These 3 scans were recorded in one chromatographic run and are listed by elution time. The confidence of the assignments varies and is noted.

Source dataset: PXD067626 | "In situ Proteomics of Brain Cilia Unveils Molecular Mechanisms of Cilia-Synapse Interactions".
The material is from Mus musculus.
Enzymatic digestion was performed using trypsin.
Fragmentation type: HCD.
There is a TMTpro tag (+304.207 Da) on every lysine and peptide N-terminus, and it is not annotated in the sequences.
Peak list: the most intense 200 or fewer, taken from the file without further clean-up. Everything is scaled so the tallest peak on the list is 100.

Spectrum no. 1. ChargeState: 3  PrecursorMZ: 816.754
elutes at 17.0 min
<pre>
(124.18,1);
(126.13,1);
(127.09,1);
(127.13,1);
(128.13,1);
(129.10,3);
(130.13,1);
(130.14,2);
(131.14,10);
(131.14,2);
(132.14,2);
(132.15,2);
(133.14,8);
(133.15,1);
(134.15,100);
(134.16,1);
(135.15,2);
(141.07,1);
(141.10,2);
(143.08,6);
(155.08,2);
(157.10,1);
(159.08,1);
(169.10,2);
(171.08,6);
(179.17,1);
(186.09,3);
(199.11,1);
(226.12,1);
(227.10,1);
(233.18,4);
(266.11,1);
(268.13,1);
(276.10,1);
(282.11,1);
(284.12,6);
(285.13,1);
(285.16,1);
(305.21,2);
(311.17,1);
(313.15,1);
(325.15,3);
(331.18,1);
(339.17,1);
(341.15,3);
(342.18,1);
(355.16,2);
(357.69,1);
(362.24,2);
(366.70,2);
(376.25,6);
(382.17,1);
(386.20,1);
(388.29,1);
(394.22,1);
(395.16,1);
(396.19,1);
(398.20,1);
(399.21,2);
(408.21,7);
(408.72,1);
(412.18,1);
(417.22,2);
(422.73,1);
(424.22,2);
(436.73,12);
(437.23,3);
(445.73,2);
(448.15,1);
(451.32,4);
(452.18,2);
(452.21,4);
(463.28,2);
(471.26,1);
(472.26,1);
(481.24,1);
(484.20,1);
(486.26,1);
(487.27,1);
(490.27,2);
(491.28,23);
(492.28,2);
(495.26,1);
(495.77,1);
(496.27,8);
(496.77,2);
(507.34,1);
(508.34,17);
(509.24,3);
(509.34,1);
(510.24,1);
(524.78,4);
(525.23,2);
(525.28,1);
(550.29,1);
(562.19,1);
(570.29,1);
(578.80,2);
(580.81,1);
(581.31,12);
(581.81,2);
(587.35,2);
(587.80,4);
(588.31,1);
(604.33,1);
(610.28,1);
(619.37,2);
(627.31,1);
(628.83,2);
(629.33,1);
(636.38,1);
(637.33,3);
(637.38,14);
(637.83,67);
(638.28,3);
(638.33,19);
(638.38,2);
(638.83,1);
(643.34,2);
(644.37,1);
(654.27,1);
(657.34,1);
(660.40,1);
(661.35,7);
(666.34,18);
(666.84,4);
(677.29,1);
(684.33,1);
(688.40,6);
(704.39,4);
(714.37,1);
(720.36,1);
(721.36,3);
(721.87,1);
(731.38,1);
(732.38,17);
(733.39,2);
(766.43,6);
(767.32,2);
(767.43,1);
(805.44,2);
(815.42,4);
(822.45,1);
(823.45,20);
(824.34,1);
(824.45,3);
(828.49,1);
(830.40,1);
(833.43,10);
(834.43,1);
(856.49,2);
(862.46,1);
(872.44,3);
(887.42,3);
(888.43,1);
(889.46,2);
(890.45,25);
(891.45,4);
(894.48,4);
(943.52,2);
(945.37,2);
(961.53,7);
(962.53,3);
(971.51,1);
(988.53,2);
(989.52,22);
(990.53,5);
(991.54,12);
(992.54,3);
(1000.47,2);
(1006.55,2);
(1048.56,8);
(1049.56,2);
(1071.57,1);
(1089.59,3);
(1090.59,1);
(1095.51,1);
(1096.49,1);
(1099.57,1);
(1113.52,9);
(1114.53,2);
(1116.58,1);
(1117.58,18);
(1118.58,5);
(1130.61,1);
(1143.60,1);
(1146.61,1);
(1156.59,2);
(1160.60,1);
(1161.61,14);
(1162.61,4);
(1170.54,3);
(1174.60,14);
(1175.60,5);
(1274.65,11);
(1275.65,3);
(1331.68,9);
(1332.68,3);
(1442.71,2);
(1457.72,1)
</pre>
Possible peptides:
  GEP(ox)GATGVQGP(ox)P(ox)GPAGEEGK (moderate)
Ion assignments:
| m/z | ion |
|---|---|
| 134.15 | tag reporter |
| 637.83 | y10++ |
| 890.45 | b7+ |
| 491.28 | b2+ |
| 989.52 | b8+ |
| 823.45 | y5+ |
| 638.33 | y10++ M+1 |
| 1117.58 | b9+ |
| 666.34 | y11++ |
| 732.38 | b5+ |
| 508.34 | y2+ |
| 1161.61 | y9+ |
| 637.38 | y3+ |
| 1174.60 | b10+ |
| 581.31 | y9++ |
| 991.54 | y7+ |
| 1274.65 | y10+ |
| 833.43 | b6+ |
| 131.14 | tag reporter |
| 1331.68 | y11+ |
| 133.14 | tag reporter |
| 496.27 | y7++ |
| 1048.56 | y8+ |
| 661.35 | b4+ |
| 961.53 | a8+ |
| 284.12 | GP(ox)P(ox) internal |
| 766.43 | y4+ |
| 171.08 | P(ox)G internal |
| 143.08 | P(ox)G-CO internal |
| 990.53 | b8+ M+1 |
| 1118.58 | b9+ M+1 |
| 1175.60 | b10+ M+1 |
| 1162.61 | y9+ M+1 |
| 524.78 | y8++ |
| 666.84 | y11++ M+1 |
| 894.48 | y6+ |
| 452.21 | P(ox)P(ox)GPA internal |
| 891.45 | b7+ M+1 |
| 704.39 | a5+ |
| 451.32 | y1+ |
| 509.24 | P(ox)P(ox)GPAG internal |
| 872.44 | b7-H2O+ |
| 1089.59 | a9+ |
| 341.15 | GP(ox)P(ox)G internal |
| 129.10 | GV-CO internal |
| 1332.68 | y11+ M+1 |
| 992.54 | y7+ M+1 |
| 186.09 | QG internal |
| 721.36 | y12-H2O++ |
| 1275.65 | y10+ M+1 |
| 824.45 | y5+ M+1 |
| 962.53 | a8+ M+1 |
| 463.28 | a2+ |
| 581.81 | y9++ M+1 |
| 305.21 | whole tag |
| 1442.71 | y12-NH3+ |
| 492.28 | b2+ M+1 |
| 132.14 | tag reporter |
| 628.83 | y10-H2O++ |
| 130.14 | tag reporter |
| 619.37 | y3-H2O+ |
| 805.44 | y5-H2O+ |
| 733.39 | b5+ M+1 |
| 362.24 | b1+ |
| 135.15 | tag reporter |
| 132.15 | tag reporter |
| 643.34 | b4-H2O+ |
| 141.10 | PA-CO internal |
| 525.23 | P(ox)GPAGE internal |
| 169.10 | PA internal |
| 155.08 | GP internal |
| 1156.59 | b10-H2O+ |
| 355.16 | PAGE internal |
| 496.77 | y7++ M+1 |
| 131.14 | tag reporter |
| 1049.56 | y8+ M+1 |
| 285.16 | GVQ internal |
| 226.12 | GPA internal |
| 1457.72 | b13+ |
| 1143.60 | y9-H2O+ |
| 971.51 | b8-H2O+ |
| 767.43 | y4+ M+1 |
| 509.34 | y2+ M+1 |
| 1146.61 | a10+ |
| 134.16 | tag reporter |
| 339.17 | P(ox)GPA internal |
| 525.28 | y8++ M+1 |
| 834.43 | b6+ M+1 |
| 127.13 | tag reporter |
| 396.19 | P(ox)GPAG internal |
| 268.13 | P(ox)GP internal |
| 604.33 | b3+ |
| 157.10 | GV internal |
| 133.15 | tag reporter |
| 227.10 | P(ox)P(ox) internal |
| 862.46 | a7+ |
| 657.34 | y11-H2O++ |
| 159.08 | TG internal |
| 638.83 | y10++ M+2 |
| 128.13 | tag reporter |
| 721.87 | y12-H2O++ M+1 |
| 386.20 | TGVQ internal |
| 510.24 | P(ox)P(ox)GPAG internal M+1 |
| 1099.57 | b9-H2O+ |
| 629.33 | y10-H2O++ M+1 |
| 285.13 | GP(ox)P(ox) internal M+1 |
| 199.11 | P(ox)P(ox)-CO internal |
| 412.18 | QGP(ox)P(ox) internal |
| 141.07 | TG-H2O internal |
| 398.20 | VQGP(ox) internal |
| 1090.59 | a9+ M+1 |
| 130.13 | tag reporter |
| 484.20 | PAGEE internal |
| 714.37 | b5-H2O+ |
| 126.13 | tag reporter |
| 342.18 | GVQG internal |
| 127.09 | GP-CO internal |

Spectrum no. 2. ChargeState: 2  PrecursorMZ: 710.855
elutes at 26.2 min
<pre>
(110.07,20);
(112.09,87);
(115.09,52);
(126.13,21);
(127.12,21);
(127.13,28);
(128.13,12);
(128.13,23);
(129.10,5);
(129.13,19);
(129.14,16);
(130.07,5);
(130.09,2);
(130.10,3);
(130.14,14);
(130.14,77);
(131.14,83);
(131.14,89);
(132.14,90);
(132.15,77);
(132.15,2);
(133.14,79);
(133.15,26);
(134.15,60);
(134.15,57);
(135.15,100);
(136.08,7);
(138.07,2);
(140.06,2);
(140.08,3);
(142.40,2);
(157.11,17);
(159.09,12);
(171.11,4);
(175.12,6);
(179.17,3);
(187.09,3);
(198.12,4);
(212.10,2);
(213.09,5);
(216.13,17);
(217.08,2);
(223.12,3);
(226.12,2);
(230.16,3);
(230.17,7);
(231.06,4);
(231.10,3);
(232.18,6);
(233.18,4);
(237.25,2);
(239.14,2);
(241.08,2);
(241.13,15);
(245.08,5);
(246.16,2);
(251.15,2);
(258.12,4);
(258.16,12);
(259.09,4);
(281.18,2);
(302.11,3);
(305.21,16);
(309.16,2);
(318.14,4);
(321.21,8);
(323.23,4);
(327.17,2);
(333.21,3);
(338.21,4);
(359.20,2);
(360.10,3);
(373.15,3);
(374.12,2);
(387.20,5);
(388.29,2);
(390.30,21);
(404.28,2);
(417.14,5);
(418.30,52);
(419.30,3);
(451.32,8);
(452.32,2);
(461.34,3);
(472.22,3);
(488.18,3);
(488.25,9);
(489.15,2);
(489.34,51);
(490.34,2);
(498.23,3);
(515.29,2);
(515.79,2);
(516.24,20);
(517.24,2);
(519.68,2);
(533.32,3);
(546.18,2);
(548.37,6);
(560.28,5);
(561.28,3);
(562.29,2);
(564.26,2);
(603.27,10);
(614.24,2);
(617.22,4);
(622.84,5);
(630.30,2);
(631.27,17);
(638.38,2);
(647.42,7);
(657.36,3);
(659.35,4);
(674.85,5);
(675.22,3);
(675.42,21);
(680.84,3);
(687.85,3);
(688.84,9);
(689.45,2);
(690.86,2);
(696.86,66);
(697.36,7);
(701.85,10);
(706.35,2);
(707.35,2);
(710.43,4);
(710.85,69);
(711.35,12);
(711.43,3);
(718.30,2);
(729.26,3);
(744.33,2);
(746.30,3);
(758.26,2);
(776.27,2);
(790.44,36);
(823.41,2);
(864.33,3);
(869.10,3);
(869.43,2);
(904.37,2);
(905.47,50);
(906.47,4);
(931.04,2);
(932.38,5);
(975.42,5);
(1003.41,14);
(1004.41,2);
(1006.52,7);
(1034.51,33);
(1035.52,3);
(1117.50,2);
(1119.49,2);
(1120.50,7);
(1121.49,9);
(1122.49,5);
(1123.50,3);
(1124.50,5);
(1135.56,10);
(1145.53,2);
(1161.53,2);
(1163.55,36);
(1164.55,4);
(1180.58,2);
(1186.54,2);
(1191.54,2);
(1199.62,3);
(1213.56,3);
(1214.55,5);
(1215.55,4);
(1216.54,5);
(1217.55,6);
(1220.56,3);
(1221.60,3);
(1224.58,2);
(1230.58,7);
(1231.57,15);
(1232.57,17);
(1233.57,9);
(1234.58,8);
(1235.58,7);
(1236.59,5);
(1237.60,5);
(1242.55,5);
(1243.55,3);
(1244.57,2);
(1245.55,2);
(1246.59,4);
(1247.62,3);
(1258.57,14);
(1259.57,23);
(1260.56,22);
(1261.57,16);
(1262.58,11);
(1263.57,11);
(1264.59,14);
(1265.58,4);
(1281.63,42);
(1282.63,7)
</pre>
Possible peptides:
  IAWDDEET(-h2o)R (low)
Ion assignments:
| m/z | ion |
|---|---|
| 135.15 | tag reporter |
| 132.14 | tag reporter |
| 131.14 | tag reporter |
| 112.09 | immonium R-NH3 |
| 131.14 | tag reporter |
| 133.14 | tag reporter |
| 130.14 | tag reporter |
| 132.15 | tag reporter |
| 710.85 | p++ |
| 134.15 | tag reporter |
| 134.15 | tag reporter |
| 418.30 | b1+ |
| 489.34 | b2+ |
| 905.47 | b5+ |
| 1163.55 | b7+ |
| 790.44 | b4+ |
| 1034.51 | b6+ |
| 127.13 | tag reporter |
| 133.15 | tag reporter |
| 128.13 | tag reporter |
| 390.30 | a1+ |
| 127.12 | tag reporter |
| 126.13 | tag reporter |
| 675.42 | b3+ |
| 516.24 | y4+ |
| 129.13 | tag reporter |
| 631.27 | y5+ |
| 157.11 | y1-H2O+ |
| 129.14 | tag reporter |
| 305.21 | whole tag |
| 241.13 | y2-NH3+ |
| 130.14 | tag reporter |
| 1003.41 | y8+ |
| 258.16 | y2+ |
| 159.09 | immonium W |
| 128.13 | tag reporter |
| 711.35 | p++ M+1 |
| 1135.56 | a7+ |
| 701.85 | p-H2O++ |
| 647.42 | a3+ |
| 1006.52 | a6+ |
| 175.12 | y1+ |
| 417.14 | WDD internal |
| 387.20 | y3+ |
| 932.38 | y7+ |
| 906.47 | b5+ M+1 |
| 1164.55 | b7+ M+1 |
| 1246.59 | b8+ |
| 373.15 | AWD internal |
| 360.10 | DDE internal |
| 419.30 | b1+ M+1 |
| 461.34 | a2+ |
| 746.30 | y6+ |
| 498.23 | y4-H2O+ |
| 729.26 | y6-NH3+ |
| 488.18 | AWDD internal |
| 1035.52 | b6+ M+1 |
| 546.18 | WDDE internal |
| 1004.41 | y8+ M+1 |
| 489.15 | DDEE internal |
| 374.12 | DEE internal |
| 490.34 | b2+ M+1 |
| 132.15 | tag reporter |
| 614.24 | y5-NH3+ |
| 1145.53 | b7-H2O+ |
| 517.24 | y4+ M+1 |

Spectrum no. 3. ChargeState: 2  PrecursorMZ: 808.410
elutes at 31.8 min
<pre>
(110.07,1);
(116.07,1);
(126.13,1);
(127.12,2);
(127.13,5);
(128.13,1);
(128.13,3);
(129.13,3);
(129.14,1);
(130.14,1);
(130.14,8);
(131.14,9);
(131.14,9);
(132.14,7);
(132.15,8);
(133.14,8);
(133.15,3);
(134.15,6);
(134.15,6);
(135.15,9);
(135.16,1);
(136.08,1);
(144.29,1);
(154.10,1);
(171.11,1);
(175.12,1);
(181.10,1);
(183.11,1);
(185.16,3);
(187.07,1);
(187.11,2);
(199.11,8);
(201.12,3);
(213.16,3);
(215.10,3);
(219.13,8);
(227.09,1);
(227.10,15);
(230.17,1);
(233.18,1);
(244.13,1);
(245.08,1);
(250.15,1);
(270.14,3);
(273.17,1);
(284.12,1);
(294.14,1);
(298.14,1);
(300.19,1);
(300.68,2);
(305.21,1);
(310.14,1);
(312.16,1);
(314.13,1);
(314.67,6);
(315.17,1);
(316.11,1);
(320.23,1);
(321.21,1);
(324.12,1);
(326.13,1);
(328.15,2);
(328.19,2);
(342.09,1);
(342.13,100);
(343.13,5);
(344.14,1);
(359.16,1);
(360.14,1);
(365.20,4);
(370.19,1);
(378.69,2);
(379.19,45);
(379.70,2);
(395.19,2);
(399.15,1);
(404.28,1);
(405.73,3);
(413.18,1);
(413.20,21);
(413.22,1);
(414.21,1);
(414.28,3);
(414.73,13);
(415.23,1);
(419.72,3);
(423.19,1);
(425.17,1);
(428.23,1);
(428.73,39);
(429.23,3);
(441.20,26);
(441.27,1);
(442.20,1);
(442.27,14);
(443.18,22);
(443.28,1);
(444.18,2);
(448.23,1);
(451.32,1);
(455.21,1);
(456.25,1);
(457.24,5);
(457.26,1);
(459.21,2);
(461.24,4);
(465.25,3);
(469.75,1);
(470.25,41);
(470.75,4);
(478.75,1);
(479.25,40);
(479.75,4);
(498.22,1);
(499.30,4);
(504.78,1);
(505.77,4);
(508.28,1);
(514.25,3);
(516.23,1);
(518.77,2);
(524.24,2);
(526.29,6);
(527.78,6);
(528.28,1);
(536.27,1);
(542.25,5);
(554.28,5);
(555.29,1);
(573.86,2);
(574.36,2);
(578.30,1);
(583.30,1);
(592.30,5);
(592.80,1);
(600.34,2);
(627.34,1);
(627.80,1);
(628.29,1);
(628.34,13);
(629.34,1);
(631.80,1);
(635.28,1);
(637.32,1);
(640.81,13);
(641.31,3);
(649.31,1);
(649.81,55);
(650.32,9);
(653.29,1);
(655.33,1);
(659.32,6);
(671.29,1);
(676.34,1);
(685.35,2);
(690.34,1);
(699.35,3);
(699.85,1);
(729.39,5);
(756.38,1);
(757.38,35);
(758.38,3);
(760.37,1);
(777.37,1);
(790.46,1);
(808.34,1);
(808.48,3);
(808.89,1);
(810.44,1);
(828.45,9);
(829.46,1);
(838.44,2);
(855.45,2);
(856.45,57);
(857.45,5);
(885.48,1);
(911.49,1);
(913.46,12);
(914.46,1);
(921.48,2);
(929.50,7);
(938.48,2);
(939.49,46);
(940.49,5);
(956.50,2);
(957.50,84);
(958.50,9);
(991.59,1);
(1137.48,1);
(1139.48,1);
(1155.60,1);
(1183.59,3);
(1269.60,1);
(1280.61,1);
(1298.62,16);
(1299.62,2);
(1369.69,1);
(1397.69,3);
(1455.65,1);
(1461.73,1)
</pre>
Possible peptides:
  HGEEVTPEDVLS (very high)
Monoisotopic mass: 1614.8062 Da
Matched intensity: 76%
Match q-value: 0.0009
Ion assignments:
| m/z | ion |
|---|---|
| 342.13 | PED internal |
| 957.50 | b6+ |
| 856.45 | b5+ |
| 649.81 | b9++ |
| 939.49 | b6-H2O+ |
| 470.25 | b6-H2O++ |
| 479.25 | b6++ |
| 757.38 | b4+ |
| 441.20 | PEDV internal |
| 443.18 | TPED internal |
| 1298.62 | b9+ |
| 227.10 | PE internal |
| 442.27 | b1+ |
| 628.34 | b3+ |
| 640.81 | b9-H2O++ |
| 828.45 | a5+ |
| 958.50 | b6+ M+1 |
| 131.14 | tag reporter |
| 131.14 | tag reporter |
| 650.32 | b9++ M+1 |
| 135.15 | tag reporter |
| 199.11 | TP internal |
| 219.13 | y2+ |
| 130.14 | tag reporter |
| 132.15 | tag reporter |
| 133.14 | tag reporter |
| 929.50 | a6+ |
| 132.14 | tag reporter |
| 527.78 | b7++ |
| 134.15 | tag reporter |
| 134.15 | tag reporter |
| 659.32 | y6+ |
| 729.39 | a4+ |
| 343.13 | PED internal M+1 |
| 592.30 | b8++ |
| 554.28 | PEDVL internal |
| 940.49 | b6-H2O+ M+1 |
| 857.45 | b5+ M+1 |
| 127.13 | tag reporter |
| 479.75 | b6++ M+1 |
| 499.30 | b2+ |
| 470.75 | b6-H2O++ M+1 |
| 1397.69 | b10+ |
| 215.10 | DV internal |
| 185.16 | VL-CO internal |
| 641.31 | b9-H2O++ M+1 |
| 201.12 | y2-H2O+ |
| 699.35 | b10++ |
| 1183.59 | b8+ |
| 414.28 | a1+ |
| 133.15 | tag reporter |
| 213.16 | VL internal |
| 128.13 | tag reporter |
| 758.38 | b4+ M+1 |
| 129.13 | tag reporter |
| 187.11 | DV-CO internal |
| 1299.62 | b9+ M+1 |
| 328.19 | DVL internal |
| 328.15 | TPE internal |
| 600.34 | a3+ |
| 459.21 | EEVT internal |
| 518.77 | b7-H2O++ |
| 838.44 | b5-H2O+ |
| 127.12 | tag reporter |
| 444.18 | TPED internal M+1 |
| 324.12 | PED-H2O internal |
| 130.14 | tag reporter |
| 442.20 | PEDV internal M+1 |
| 344.14 | EDV internal |
| 126.13 | tag reporter |
| 760.37 | y7+ |
| 305.21 | whole tag |
| 128.13 | tag reporter |
| 245.08 | ED internal |
| 1155.60 | a8+ |
| 129.14 | tag reporter |
| 1280.61 | b9-H2O+ |
| 829.46 | a5+ M+1 |
| 592.80 | b8++ M+1 |
| 583.30 | b8-H2O++ |
| 110.07 | immonium H |
| 326.13 | EDV-H2O internal |
| 171.11 | TP-CO internal |
| 310.14 | TPE-H2O internal |
| 1369.69 | a10+ |
| 629.34 | b3+ M+1 |
| 187.07 | GE internal |
| 528.28 | b7++ M+1 |
| 181.10 | TP-H2O internal |
| 300.19 | y3-H2O+ |
| 316.11 | GEE internal |
| 690.34 | b10-H2O++ |
| 443.28 | b1+ M+1 |
| 555.29 | PEDVL internal M+1 |
| 699.85 | b10++ M+1 |
| 135.16 | tag reporter |